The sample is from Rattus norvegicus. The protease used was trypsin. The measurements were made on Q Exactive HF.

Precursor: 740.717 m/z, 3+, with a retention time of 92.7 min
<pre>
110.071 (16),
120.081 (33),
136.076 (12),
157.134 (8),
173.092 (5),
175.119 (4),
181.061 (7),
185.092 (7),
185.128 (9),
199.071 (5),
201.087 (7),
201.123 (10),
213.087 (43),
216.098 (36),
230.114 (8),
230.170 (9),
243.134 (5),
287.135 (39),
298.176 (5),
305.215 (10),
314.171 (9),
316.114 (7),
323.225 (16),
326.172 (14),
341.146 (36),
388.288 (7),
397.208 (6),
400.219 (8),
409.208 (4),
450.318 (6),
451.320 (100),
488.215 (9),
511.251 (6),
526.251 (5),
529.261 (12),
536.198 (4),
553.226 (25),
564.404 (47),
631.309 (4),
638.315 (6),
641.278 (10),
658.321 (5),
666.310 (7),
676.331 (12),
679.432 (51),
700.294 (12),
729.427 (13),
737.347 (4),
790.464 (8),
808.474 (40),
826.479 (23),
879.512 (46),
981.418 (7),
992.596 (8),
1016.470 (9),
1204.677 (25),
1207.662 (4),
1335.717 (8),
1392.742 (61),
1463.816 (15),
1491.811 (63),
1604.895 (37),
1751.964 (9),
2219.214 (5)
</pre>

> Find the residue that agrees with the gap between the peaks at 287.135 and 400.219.
Observed difference: 113.084. Matching residue: leucine or isoleucine (L/I). Residue mass: 113.084.

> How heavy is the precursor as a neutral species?
That works out to 2219.129 Da: (m/z − 1.00728) × 3.

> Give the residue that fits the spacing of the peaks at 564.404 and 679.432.
Here the gap is 115.028, a match for aspartate (D) with its residue mass of 115.027.

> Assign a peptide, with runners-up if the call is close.
SQALEFPDQPDIAEDLK[+304.2071]
Probability correct: 99%

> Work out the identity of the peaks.
- 120.081: F immonium
- 157.134: AL-CO internal
- 173.092: AE-CO internal
- 185.092: PD-CO internal
- 185.128: AL internal
- 199.071: b(2)-NH3
- 201.087: AE internal
- 213.087: PD internal
- 216.098: b(2)
- 243.134: LE internal
- 287.135: b(3)
- 305.215: tag ion
- 314.171: ALE internal
- 316.114: AED internal
- 326.172: PDI internal
- 341.146: PDQ internal
- 397.208: PDIA internal
- 400.219: b(4)
- 451.320: y(1)
- 488.215: FPDQ internal
- 511.251: b(5)-H2O
- 526.251: PDIAE internal
- 529.261: b(5)
- 553.226: PDQPD internal
- 564.404: y(2)
- 641.278: PDIAED internal
- 658.321: b(6)-H2O
- 666.310: PDQPDI internal
- 676.331: b(6)
- 679.432: y(3)
- 790.464: y(4)-H2O
- 808.474: y(4)
- 879.512: y(5)
- 992.596: y(6)
- 1016.470: b(9)
- 1204.677: y(8)

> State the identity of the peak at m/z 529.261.
It is b(5) at m/z 529.261: the first 5 residues (SQALE), charge 1+.

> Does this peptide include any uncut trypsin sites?
No site was missed.